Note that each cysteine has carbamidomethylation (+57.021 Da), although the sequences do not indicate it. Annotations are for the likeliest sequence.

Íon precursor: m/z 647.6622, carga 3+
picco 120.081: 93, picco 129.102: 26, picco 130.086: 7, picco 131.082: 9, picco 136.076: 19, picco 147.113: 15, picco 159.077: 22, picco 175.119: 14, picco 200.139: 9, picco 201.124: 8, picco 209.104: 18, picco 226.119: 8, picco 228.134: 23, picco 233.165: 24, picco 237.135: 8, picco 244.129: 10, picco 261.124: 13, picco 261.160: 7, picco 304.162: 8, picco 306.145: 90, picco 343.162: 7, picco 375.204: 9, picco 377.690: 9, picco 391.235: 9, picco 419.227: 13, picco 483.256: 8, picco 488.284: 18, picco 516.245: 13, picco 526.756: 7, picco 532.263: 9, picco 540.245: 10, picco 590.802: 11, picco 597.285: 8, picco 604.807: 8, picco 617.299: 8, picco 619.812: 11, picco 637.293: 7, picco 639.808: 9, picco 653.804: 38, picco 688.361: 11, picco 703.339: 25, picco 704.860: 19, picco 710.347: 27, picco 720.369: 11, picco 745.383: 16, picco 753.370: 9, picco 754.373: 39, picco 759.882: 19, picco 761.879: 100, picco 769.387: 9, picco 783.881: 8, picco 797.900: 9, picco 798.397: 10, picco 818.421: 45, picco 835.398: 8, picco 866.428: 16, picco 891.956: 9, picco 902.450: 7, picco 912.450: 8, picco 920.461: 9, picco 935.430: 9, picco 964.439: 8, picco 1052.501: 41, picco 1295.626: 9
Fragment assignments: 120.08 [immonium F] | 131.08 [a2] | 159.08 [b2] | 200.14 [int. IN-CO] | 228.13 [int. IN] | 233.17 [int. FI-CO] | 244.13 [int. DK] | 261.16 [int. FI] | 306.15 [b3] | 343.16 [int. NLD] | 375.20 [int. FIN] | 377.69 [y7++] | 391.24 [a4] | 419.23 [b4] | 483.26 [y4] | 488.28 [int. FINL] | 516.25 [b5-NH3] | 526.76 [y10++] | 590.80 [y11++] | 637.29 [int. PSSHEV] | 639.81 [y12-NH3++] | 704.86 [y13++] | 753.37 [y14-NH3++] | 754.37 [y7] | 761.88 [y14++] | 798.40 [b15++] | 818.42 [y15++] | 891.96 [y16++] | 912.45 [b17++] | 920.46 [y17++] | 1052.50 [y10] | 1295.63 [y12]
Call: TGFINLDKPSNPSSHEVV (very strong)
Molecular formula: C85H133N23O29; Monoisotopic mass: 1939.9640 Da; Error: +0.4 ppm; Explained intensity: 63%; Bond coverage: 12 of 17; Taxon: Homo sapiens

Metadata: The origin of the sample is Homo sapiens. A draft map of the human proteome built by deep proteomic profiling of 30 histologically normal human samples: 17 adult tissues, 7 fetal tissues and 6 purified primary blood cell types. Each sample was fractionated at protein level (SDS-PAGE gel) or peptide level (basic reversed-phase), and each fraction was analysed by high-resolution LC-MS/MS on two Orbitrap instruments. Experimental condition: clinical group: histologically normal; time: fetal; material: liver; extract: basic reversed-phase peptide fractionation; method: basic reversed-phase fractionation, LTQ Orbitrap Elite; fraction: 10. Peptides were fragmented with HCD.